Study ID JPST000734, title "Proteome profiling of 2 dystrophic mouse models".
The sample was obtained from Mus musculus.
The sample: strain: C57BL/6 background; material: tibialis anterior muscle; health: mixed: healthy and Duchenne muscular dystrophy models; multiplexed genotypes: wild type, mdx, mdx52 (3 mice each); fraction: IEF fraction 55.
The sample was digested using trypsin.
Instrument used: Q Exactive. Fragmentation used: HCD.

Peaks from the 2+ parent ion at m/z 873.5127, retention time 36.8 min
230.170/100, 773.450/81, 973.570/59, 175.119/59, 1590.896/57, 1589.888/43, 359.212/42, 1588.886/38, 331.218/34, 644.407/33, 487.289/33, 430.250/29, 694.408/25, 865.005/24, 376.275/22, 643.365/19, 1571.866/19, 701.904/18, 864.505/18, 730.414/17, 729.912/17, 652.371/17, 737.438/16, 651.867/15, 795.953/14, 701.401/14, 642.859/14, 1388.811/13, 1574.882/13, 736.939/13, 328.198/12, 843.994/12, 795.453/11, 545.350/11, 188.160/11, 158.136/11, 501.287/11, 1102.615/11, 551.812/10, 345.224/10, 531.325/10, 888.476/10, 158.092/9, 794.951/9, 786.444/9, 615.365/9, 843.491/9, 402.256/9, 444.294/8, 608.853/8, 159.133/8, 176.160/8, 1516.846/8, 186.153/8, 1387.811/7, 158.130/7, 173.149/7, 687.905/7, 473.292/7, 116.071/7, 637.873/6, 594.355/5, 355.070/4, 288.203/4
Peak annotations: 175.119 y1 +R, 288.203 y2 +L, 345.224 y3 +G, 444.294 y4 +V, 531.325 y5 +S, 644.407 y6 +L, 773.450 y7 +E, 888.476 y8 +D, 1387.811 y11 +AAK[TMT6plex], 694.408 y11(2+), 359.212 b1 +[TMT6plex]-E, 430.250 b2 +A, 501.287 b3 +A, 973.570 b5 +K[TMT6plex]D, 1102.615 b6 +E, 551.812 b6(2+), 651.867 b8(2+) +LS, 701.401 b9(2+) +V, 729.912 b10(2+) +G, 158.092 y1-17, 328.198 y3-17, 642.859 b8-18(2+), 331.218 a1, 402.256 a2, 473.292 a3, 864.505 precursor-18(2+), 865.005 precursor-17(2+), 615.365 internal AAK[TMT6plex]D, 230.170 cleaved tag, 643.365 b8-18(2+) 13C, 652.371 b8(2+) 13C, 701.904 b9(2+) 13C, 730.414 b10(2+) 13C
Interpretation: [TMT6plex]-EAAK[TMT6plex]DELSVGLR
Probability correct: 99%
Chemical formula: C70[13C]8H134N18[15N]2O24 | Calculated monoisotopic mass: 1745.0089 Da | Share of listed intensity explained: 63% | Bonds covered: 11 of 11 | Organism: Mus musculus | Neutral mass: 1745.011 Da